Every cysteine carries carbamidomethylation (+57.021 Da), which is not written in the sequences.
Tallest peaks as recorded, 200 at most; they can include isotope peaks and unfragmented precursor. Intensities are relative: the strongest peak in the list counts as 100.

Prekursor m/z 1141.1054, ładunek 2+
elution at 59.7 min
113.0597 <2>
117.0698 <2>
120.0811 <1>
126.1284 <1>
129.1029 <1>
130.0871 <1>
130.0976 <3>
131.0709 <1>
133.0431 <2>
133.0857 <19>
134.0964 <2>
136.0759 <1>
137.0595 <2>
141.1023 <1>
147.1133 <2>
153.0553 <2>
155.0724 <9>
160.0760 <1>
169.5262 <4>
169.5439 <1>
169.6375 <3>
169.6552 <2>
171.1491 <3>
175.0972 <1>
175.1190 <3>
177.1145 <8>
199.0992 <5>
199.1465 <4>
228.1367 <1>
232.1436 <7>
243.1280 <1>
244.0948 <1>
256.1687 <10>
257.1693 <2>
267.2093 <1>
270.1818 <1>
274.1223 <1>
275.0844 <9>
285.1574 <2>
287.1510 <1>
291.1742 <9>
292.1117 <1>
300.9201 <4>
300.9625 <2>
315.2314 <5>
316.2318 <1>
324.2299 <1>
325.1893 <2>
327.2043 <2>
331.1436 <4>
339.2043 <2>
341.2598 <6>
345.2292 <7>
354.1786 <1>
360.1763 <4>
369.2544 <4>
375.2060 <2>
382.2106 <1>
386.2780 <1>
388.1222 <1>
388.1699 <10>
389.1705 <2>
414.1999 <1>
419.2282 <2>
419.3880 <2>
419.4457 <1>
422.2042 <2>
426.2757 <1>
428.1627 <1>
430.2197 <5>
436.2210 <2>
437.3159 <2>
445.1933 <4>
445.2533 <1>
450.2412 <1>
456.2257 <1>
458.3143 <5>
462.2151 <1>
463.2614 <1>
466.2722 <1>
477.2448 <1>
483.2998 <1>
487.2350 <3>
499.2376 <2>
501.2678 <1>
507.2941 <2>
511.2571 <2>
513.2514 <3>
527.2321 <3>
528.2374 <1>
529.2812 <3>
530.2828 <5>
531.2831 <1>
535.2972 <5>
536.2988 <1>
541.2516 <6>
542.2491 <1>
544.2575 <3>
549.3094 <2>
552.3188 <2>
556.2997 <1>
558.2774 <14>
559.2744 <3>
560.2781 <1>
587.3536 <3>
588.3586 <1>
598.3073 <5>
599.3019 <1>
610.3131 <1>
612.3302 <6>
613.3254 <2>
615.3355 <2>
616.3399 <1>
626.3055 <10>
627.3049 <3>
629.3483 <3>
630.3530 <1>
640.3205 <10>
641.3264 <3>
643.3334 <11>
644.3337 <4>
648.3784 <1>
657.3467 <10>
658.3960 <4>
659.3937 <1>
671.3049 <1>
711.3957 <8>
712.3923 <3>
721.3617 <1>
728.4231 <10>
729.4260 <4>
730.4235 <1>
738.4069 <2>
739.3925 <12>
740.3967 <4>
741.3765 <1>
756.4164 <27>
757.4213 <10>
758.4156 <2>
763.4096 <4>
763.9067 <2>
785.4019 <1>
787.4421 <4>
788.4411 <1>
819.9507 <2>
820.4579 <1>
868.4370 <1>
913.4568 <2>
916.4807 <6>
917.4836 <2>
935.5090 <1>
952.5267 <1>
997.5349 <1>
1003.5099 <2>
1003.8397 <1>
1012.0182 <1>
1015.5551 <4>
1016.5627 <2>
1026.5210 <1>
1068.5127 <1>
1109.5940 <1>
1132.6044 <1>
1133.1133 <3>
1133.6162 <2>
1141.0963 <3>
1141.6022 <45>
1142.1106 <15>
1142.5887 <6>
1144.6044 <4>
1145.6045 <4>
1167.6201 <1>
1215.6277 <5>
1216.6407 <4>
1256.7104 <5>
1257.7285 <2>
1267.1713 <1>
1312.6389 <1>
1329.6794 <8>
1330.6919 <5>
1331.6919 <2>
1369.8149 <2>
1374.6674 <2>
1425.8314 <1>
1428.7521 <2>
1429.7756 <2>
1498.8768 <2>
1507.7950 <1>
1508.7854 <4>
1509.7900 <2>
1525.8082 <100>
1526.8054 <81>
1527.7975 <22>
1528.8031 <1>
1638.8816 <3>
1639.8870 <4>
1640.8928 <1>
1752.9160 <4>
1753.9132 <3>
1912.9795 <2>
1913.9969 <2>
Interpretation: VVGLCNIPVNAEVEEAEILGR [fairly high, 90%]
Error: +7.8 ppm
Bonds covered: 19 of 20
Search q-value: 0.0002
Source protein: 6-phospho-beta-glucosidase (RAK27_07060, A0AAW9JP56)
Neutral mass: 2280.196 Da
Order not fixed by the main ion series: none
Assignments: 133.0431 is imm. C(cam); 171.1491 is a2; 175.1190 is y1; 199.1465 is b2; 228.1367 is int NI; 232.1436 is y2; 256.1687 is b3; 257.1693 is b3+i; 275.0844 is int CN; 285.1574 is int VNA; 325.1893 is int NIP; 341.2598 is a4; 345.2292 is y3; 369.2544 is b4; 382.2106 is int PVNA; 388.1699 is int LCN; 389.1705 is int LCN+i; 430.2197 is int VGLC; 445.1933 is int GLCN; 458.3143 is y4; 511.2571 is int PVNAE; 529.2812 is b5; 587.3536 is y5; 588.3586 is y5+i; 615.3355 is a6; 616.3399 is a6+i; 626.3055 is b6-NH3; 627.3049 is b6-NH3+i; 643.3334 is b6; 644.3337 is b6+i; 658.3960 is y6; 659.3937 is y6+i; 728.4231 is a7; 729.4260 is a7+i; 730.4235 is a7+2i; 738.4069 is b7-H2O; 739.3925 is b7-NH3; 740.3967 is b7-NH3+i; 756.4164 is b7; 757.4213 is b7+i; 763.4096 is y14(2+); 763.9067 is y14(2+)+i; 787.4421 is y7; 788.4411 is y7+i; 819.9507 is y15(2+); 820.4579 is y15(2+)+i; 916.4807 is y8; 917.4836 is y8+i; 935.5090 is b9-NH3; 952.5267 is b9; 997.5349 is y9-H2O; 1015.5551 is y9; 1016.5627 is y9+i; 1132.6044 is p-NH3(2+); 1133.1133 is p-NH3(2+)+i; 1133.6162 is p-NH3(2+)+2i; 1144.6044 is y10; 1145.6045 is y10+i; 1215.6277 is y11; 1216.6407 is y11+i; 1312.6389 is y12-NH3; 1329.6794 is y12; 1330.6919 is y12+i; 1331.6919 is y12+2i; 1428.7521 is y13; 1507.7950 is y14-H2O; 1508.7854 is y14-NH3; 1509.7900 is y14-NH3+i; 1525.8082 is y14; 1526.8054 is y14+i; 1527.7975 is y14+2i; 1528.8031 is y14+3i; 1638.8816 is y15; 1639.8870 is y15+i; 1640.8928 is y15+2i; 1752.9160 is y16; 1753.9132 is y16+i; 1912.9795 is y17; 1913.9969 is y17+i

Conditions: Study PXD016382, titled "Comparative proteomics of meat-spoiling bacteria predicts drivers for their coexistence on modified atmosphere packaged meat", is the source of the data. The sample: material: bacterial cells; medium: meat simulation medium; time: exponential growth phase. Digestion: trypsin. Acquired on Q Exactive HF-X with HCD.